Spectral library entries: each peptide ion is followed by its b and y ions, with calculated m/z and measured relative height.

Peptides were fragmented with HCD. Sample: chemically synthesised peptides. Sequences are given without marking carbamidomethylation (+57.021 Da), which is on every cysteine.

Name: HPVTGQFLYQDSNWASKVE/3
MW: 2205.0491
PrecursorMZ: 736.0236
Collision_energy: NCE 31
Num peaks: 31
148.06 49 y1
235.12 21 b2
247.13 23 y2
310.66 6 b6++
334.19 5 b3
360.19 2 y6++
375.22 23 y3
384.20 16 b7++
435.24 4 b4
440.74 16 b8++
462.26 28 y4
492.26 4 b5
522.27 5 b9++
533.29 28 y5
582.27 2 y10++
620.32 57 b6
643.81 4 b11++
719.37 13 y6
767.38 100 b7
833.42 8 y7
837.39 12 b14++
880.47 80 b8
920.45 11 y8
1035.47 17 y9
1043.53 24 b9
1163.53 11 y10
1171.59 8 b10
1286.62 3 b11
1326.60 9 y11
1373.65 3 b12
1487.69 5 b13

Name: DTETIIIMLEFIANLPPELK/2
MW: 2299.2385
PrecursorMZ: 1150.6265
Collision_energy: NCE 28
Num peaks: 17
147.11 2 y1
260.20 3 y2
486.29 4 y4
560.26 5 b5
583.34 100 y5
673.34 8 b6
696.43 8 y6
786.42 13 b7
810.47 12 y7
881.51 17 y8
917.46 4 b8
994.59 4 y9
1030.55 4 b9
1159.59 13 b10
1270.70 9 y11
1306.66 10 b11
1514.83 3 y13

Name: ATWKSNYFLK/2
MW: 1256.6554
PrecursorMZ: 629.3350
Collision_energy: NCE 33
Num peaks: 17
147.11 67 y1
173.09 12 b2
260.20 36 y2
407.27 14 y3
450.25 7 y7++
543.29 24 y8++
556.28 5 b9++
570.33 10 y4
593.82 11 y9++
684.37 10 y5
688.34 10 b6
771.40 100 y6
851.40 22 b7
899.50 80 y7
998.47 12 b8
1085.58 34 y8
1111.56 6 b9

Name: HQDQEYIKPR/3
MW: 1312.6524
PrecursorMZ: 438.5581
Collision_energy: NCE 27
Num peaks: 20
175.12 15 y1
200.64 7 y3++
255.11 6 b4++
257.18 12 y4++
266.12 21 b2
272.17 71 y2
319.63 13 b5++
338.71 49 y5++
381.15 18 b3
400.27 100 y3
467.26 14 y7++
509.21 38 b4
513.35 85 y4
524.77 33 y8++
588.80 56 y9++
638.25 96 b5
676.41 45 y5
801.32 43 b6
805.46 12 y6
914.40 10 b7

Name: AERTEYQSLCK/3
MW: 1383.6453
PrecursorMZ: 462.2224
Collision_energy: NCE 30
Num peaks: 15
147.11 36 y1
201.09 5 b2
294.14 8 b5++
307.14 39 y2
375.67 7 b6++
420.23 29 y3
439.70 15 b7++
507.26 100 y4
587.28 97 b5
592.79 34 y9++
635.32 33 y5
657.31 15 y10++
750.34 36 b6
798.38 7 y6
878.40 10 b7

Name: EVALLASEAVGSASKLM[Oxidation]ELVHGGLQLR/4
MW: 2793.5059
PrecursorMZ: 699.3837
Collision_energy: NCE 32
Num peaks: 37
175.12 31 y1
229.12 87 b2
288.20 6 y2
300.16 91 b3
390.73 51 y7++
413.24 31 b4
440.26 9 y8++
526.32 10 b5
556.65 4 y15+++
585.66 4 y16+++
586.37 7 y5
604.66 17 y17+++
634.84 6 y11++
637.69 14 y18+++
643.39 50 y6
661.37 23 y19+++
691.38 20 y12++
704.38 21 y20+++
733.39 62 y21+++
755.43 10 y13++
757.07 85 y22+++
780.45 44 y7
794.77 66 y23+++
798.95 24 y14++
813.44 9 b8
832.46 15 y24+++
834.47 20 y15++
836.44 9 b25+++
856.14 14 y25+++
877.98 23 y16++
879.52 21 y8
906.49 100 y17++
956.03 36 y18++
991.55 24 y19++
1056.07 9 y20++
1099.58 14 y21++
1135.10 8 y22++

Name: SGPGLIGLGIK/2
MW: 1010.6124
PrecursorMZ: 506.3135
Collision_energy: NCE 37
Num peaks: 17
145.06 10 b2
147.11 28 y1
242.11 3 b3
260.20 8 y2
299.14 10 b4
317.22 31 y3
412.22 6 b5
430.30 12 y4
434.29 51 y9++
462.80 1 y10++
487.32 65 y5
525.30 1 b6
600.41 71 y6
713.49 29 y7
770.51 100 y8
867.57 10 y9
924.59 1 y10

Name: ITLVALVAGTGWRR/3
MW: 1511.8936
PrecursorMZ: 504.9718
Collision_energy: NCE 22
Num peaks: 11
215.14 22 b2
328.22 2 b3
402.22 1 y7++
427.29 2 b4
451.75 3 y8++
508.29 10 y9++
543.81 38 y10++
593.35 34 y11++
649.89 100 y12++
675.37 1 y5
700.41 47 y13++

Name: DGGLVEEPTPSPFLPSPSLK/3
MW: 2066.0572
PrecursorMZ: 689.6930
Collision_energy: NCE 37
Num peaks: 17
147.11 16 y1
173.06 43 b2
230.08 100 b3
260.20 16 y2
343.16 38 b4
442.23 11 b5
444.28 48 y4
493.29 25 y9++
531.31 15 y5
571.27 8 b6
628.37 100 y6
700.31 11 b7
741.45 29 y7
888.52 12 y8
985.57 41 y9
1072.60 29 y10
1169.66 12 y11

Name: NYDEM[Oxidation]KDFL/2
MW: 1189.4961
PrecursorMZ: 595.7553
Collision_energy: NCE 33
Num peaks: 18
132.10 91 y1
278.11 85 b2
279.17 48 y2
393.14 25 b3
394.20 4 y3
456.67 8 b7++
457.20 3 y7++
522.18 14 b4
522.29 91 y4
538.73 5 y8++
669.22 5 b5
669.33 40 y5
797.31 4 b6
798.37 31 y6
912.34 57 b7
913.40 100 y7
1059.41 13 b8
1076.46 4 y8

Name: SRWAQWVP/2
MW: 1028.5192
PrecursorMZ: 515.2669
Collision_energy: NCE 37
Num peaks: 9
116.07 100 y1
215.14 7 y2
244.14 2 b2
430.22 2 b3
501.26 16 b4
629.32 75 b5
786.39 9 y6
815.39 66 b6
914.46 11 b7

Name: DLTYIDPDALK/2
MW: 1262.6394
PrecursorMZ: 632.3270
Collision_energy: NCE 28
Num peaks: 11
147.11 97 y1
229.12 77 b2
260.20 45 y2
330.17 49 b3
467.75 23 y8++
518.27 23 y9++
543.31 47 y5
658.34 26 y6
771.42 61 y7
934.49 100 y8
1035.54 55 y9

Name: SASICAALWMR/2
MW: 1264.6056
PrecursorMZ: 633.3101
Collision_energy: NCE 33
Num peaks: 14
159.08 15 b2
175.12 12 y1
246.11 20 b3
306.16 9 y2
359.19 1 b4
454.22 7 y7++
492.24 16 y3
510.76 1 y8++
605.32 16 y4
676.36 28 y5
747.40 40 y6
907.43 100 y7
1020.51 12 y8
1107.54 15 y9

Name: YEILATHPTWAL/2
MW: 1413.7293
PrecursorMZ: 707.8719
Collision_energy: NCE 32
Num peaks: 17
132.10 14 y1
203.14 10 y2
293.11 100 b2
389.22 3 y3
406.20 22 b3
519.28 3 b4
587.32 27 y5
724.38 7 y6
825.43 7 y7
828.43 6 b7
896.46 25 y8
1009.55 30 y9
1026.53 5 b9
1122.63 24 y10
1212.60 5 b10
1251.67 5 y11
1283.64 7 b11